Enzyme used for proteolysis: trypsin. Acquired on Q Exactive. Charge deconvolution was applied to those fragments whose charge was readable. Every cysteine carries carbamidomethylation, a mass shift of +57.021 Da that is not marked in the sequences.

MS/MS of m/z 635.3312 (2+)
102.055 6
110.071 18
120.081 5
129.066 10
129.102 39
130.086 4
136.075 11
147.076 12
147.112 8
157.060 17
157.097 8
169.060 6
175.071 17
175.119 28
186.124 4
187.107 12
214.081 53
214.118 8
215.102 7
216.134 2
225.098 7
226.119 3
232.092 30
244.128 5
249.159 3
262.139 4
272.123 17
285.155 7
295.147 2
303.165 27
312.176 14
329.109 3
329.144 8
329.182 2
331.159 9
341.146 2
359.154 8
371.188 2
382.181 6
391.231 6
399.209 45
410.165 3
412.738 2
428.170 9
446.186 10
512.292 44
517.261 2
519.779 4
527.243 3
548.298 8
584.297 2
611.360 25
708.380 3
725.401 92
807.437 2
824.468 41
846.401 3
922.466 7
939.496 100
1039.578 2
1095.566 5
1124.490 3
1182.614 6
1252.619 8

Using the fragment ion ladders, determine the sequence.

The precursor appears at m/z 635.3312 with charge 2+; its neutral mass is 1268.648 Da.

y fragments, read from the C-terminus, starting with one water and one proton (19.018):
y1 175.119: +156.101 = R
y2 312.176: +137.057 = H
y3 399.209: +87.033 = S
y4 512.292: +113.083 = L/I
y5 611.360: +99.068 = V
y6 725.401: +114.041 = N
y7 824.468: +99.067 = V
y8 939.496: +115.028 = D
y 1182.614: +243.118 = possibly D + K, or G + W, or R + S (order not shown)
How far from the last y ion to MH+? 87.04 = S

b series, N-terminal end first, starting from the mass of a proton (1.007):
b2 175.071: +174.064 = maybe S + S
b3 232.092: +57.021 = G
b4 331.159: +99.067 = V
b5 446.186: +115.027 = D

b 175.071 plus y 1182.614 differs from the neutral mass plus two protons by 87.02 = S

The peptide SSGVDVNVISHR is the match, with a theoretical mass of 1268.647 Da. Note that the steps do not separate L from I.

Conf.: very high
Annotation: 110.071 (immonium H); 129.102 (internal GV-CO); 147.076 (a2); 157.060 (b2-H2O); 157.097 (internal GV); 175.071 (b2); 175.119 (y1); 186.124 (internal VN-CO); 187.107 (internal VD-CO); 214.081 (b3-H2O); 214.118 (internal VN); 215.102 (internal VD); 225.098 (internal SH); 226.119 (internal SGV-H2O); 232.092 (b3); 244.128 (internal SGV); 272.123 (internal GVD); 295.147 (y2-NH3); 303.165 (a4); 312.176 (y2); 329.144 (internal DVN); 331.159 (b4); 359.154 (internal SGVD); 371.188 (internal GVDV); 382.181 (y3-NH3); 399.209 (y3); 412.738 (y7^2); 446.186 (b5); 512.292 (y4); 527.243 (b6-H2O); 548.298 (y10^2); 611.360 (y5); 708.380 (y6-NH3); 725.401 (y6); 807.437 (y7-NH3); 824.468 (y7); 922.466 (y8-NH3); 939.496 (y8); 1182.614 (y11)